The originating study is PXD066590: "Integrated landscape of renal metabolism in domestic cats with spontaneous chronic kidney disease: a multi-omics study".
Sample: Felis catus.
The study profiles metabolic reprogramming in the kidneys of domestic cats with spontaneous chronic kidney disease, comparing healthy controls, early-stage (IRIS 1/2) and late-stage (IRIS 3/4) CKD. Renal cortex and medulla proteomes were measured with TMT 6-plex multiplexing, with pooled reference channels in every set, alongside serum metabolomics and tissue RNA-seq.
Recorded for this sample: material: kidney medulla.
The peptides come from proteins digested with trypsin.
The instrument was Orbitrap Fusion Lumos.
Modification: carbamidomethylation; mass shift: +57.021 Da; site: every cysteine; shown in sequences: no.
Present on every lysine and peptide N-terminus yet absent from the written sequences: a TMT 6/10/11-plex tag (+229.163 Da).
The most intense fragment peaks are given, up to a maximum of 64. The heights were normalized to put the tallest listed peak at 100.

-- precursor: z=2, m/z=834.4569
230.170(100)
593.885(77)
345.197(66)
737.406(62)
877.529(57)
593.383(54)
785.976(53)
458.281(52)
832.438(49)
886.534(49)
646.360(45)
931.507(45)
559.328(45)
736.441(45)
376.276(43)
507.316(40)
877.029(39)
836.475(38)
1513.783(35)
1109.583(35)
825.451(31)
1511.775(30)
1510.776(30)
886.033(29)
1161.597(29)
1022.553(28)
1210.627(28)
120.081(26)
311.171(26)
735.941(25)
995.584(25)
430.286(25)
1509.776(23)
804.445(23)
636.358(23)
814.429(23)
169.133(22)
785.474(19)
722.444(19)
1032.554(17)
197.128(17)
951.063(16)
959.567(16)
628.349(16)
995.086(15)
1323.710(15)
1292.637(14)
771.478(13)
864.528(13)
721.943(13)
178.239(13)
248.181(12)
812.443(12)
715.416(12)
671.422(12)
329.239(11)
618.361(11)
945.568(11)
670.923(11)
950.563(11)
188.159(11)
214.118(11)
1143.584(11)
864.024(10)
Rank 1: DLTSWVTEMK (near certain, 99%)
Modified residues: only the fixed ones
Chemical formula: C69[13C]8H124N14[15N]2O22S
Calculated monoisotopic mass: 1666.9006 Da
Mass error: -0.8 ppm
Bond coverage: 9 of 9
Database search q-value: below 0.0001
From protein: Spectrin alpha, non-erythrocytic 1 (SPTAN1, A0ABI8AFI9)
Residues: 372-381
Fragment assignments: 376.276 y1, 507.316 y2, 636.358 y3, 737.406 y4, 836.475 y5, 1022.553 y6, 1109.583 y7, 1210.627 y8, 1323.710 y9, 345.197 b1, 458.281 b2, 559.328 b3, 646.360 b4, 832.438 b5, 931.507 b6, 1032.554 b7, 1161.597 b8, 1292.637 b9, 628.349 b4-H2O, 814.429 b5-H2O, 1143.584 b8-H2O, 430.286 a2, 618.361 a4, 804.445 a5, 825.451 p-H2O++, 230.170 tag ion